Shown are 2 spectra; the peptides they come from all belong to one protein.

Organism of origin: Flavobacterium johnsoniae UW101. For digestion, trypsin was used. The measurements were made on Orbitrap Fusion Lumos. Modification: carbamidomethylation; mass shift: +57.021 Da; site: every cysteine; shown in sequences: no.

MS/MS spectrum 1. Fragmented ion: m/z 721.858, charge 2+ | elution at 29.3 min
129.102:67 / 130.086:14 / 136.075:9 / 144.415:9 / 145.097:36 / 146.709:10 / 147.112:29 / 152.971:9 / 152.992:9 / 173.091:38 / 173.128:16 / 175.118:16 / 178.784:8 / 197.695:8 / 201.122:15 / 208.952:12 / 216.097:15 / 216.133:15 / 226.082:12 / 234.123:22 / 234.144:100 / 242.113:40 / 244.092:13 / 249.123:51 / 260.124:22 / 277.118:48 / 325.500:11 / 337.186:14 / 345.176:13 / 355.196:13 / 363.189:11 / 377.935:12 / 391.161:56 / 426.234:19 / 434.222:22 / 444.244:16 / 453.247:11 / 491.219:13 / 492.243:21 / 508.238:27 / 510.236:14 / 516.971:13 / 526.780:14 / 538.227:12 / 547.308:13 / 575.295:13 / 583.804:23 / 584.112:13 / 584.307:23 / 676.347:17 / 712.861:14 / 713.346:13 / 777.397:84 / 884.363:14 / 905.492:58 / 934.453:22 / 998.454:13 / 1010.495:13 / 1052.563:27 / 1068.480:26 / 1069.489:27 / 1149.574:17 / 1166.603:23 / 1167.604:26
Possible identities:
1. FENFKTELAESK, 99%
What each peak is:
129.102:67 <y1-H2O> / 130.086:14 <y1-NH3> / 136.075:9 <unknown> / 144.415:9 <unknown> / 145.097:36 <unknown> / 146.709:10 <unknown> / 147.112:29 <y1> / 152.971:9 <unknown> / 152.992:9 <unknown> / 173.091:38 <unknown> / 173.128:16 <unknown> / 175.118:16 <unknown> / 178.784:8 <unknown> / 197.695:8 <unknown> / 201.122:15 <unknown> / 208.952:12 <unknown> / 216.097:15 <int(EN-CO)> / 216.133:15 <y2-H2O> / 226.082:12 <int(EN-H2O)> / 234.123:22 <unknown> / 234.144:100 <y2> / 242.113:40 <unknown> / 244.092:13 <int(EN)> / 249.123:51 <a2> / 260.124:22 <unknown> / 277.118:48 <b2> / 325.500:11 <unknown> / 337.186:14 <unknown> / 345.176:13 <y3-H2O> / 355.196:13 <unknown> / 363.189:11 <y3> / 377.935:12 <unknown> / 391.161:56 <b3> / 426.234:19 <unknown> / 434.222:22 <y4> / 444.244:16 <y8-H2O^2+> / 453.247:11 <y8^2+> / 491.219:13 <unknown> / 492.243:21 <unknown> / 508.238:27 <unknown> / 510.236:14 <a4> / 516.971:13 <unknown> / 526.780:14 <y9^2+> / 538.227:12 <b4> / 547.308:13 <y5> / 575.295:13 <y10-NH3^2+> / 583.804:23 <y10^2+> / 584.112:13 <unknown> / 584.307:23 <y10^2+ isotope> / 676.347:17 <y6> / 712.861:14 <prec-H2O^2+> / 713.346:13 <prec-NH3^2+> / 777.397:84 <y7> / 884.363:14 <unknown> / 905.492:58 <y8> / 934.453:22 <unknown> / 998.454:13 <unknown> / 1010.495:13 <unknown> / 1052.563:27 <y9> / 1068.480:26 <unknown> / 1069.489:27 <unknown> / 1149.574:17 <y10-NH3> / 1166.603:23 <y10> / 1167.604:26 <y10 isotope>

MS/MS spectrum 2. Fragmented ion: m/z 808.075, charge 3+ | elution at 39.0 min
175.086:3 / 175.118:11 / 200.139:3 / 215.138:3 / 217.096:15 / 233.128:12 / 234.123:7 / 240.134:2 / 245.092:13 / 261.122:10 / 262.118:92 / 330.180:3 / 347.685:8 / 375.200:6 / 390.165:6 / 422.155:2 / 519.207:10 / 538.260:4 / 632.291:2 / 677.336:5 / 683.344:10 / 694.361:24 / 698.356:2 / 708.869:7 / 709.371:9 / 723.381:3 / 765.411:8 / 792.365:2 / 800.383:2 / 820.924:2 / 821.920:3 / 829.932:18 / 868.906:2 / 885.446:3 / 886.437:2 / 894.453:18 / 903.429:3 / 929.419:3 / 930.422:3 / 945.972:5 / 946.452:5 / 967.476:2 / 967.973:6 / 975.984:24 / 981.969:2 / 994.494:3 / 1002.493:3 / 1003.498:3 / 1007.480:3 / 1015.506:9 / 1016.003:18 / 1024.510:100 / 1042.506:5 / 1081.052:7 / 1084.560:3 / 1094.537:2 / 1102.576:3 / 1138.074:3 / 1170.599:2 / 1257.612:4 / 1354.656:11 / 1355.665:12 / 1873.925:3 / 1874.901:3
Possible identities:
1. FNIPYEEITQKLHDYRAER, 99%
What each peak is:
175.086:3 <unknown> / 175.118:11 <y1> / 200.139:3 <unknown> / 215.138:3 <int(IT)> / 217.096:15 <unknown> / 233.128:12 <int(PY-CO)> / 234.123:7 <a2> / 240.134:2 <unknown> / 245.092:13 <b2-NH3> / 261.122:10 <int(PY)> / 262.118:92 <b2> / 330.180:3 <unknown> / 347.685:8 <y5^2+> / 375.200:6 <b3> / 390.165:6 <int(PYE)> / 422.155:2 <int(YEE)> / 519.207:10 <int(PYEE)> / 538.260:4 <unknown> / 632.291:2 <int(PYEEI)> / 677.336:5 <y5-NH3> / 683.344:10 <y16^3+> / 694.361:24 <y5> / 698.356:2 <unknown> / 708.869:7 <y11^2+> / 709.371:9 <y11^2+ isotope> / 723.381:3 <unknown> / 765.411:8 <y12^2+> / 792.365:2 <y6-NH3> / 800.383:2 <unknown> / 820.924:2 <y13-H2O^2+> / 821.920:3 <unknown> / 829.932:18 <y13^2+> / 868.906:2 <unknown> / 885.446:3 <y14-H2O^2+> / 886.437:2 <unknown> / 894.453:18 <y14^2+> / 903.429:3 <unknown> / 929.419:3 <y7-NH3> / 930.422:3 <y7-NH3 isotope> / 945.972:5 <unknown> / 946.452:5 <y7> / 967.476:2 <y15-NH3^2+> / 967.973:6 <unknown> / 975.984:24 <y15^2+> / 981.969:2 <unknown> / 994.494:3 <unknown> / 1002.493:3 <unknown> / 1003.498:3 <unknown> / 1007.480:3 <unknown> / 1015.506:9 <b16-H2O^2+> / 1016.003:18 <b16-NH3^2+> / 1024.510:100 <b16^2+> / 1042.506:5 <y8-NH3> / 1081.052:7 <y17^2+> / 1084.560:3 <unknown> / 1094.537:2 <unknown> / 1102.576:3 <unknown> / 1138.074:3 <y18^2+> / 1170.599:2 <y9-NH3> / 1257.612:4 <unknown> / 1354.656:11 <unknown> / 1355.665:12 <unknown> / 1873.925:3 <unknown> / 1874.901:3 <b15-NH3>

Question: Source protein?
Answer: Uncharacterized protein (Fjoh_0504, A5FMM2).

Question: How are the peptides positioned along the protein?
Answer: FNIPYEEITQKLHDYRAER (54-72), FENFKTELAESK (88-99).

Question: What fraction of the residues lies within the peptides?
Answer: 31 of 602 residues covered (5%).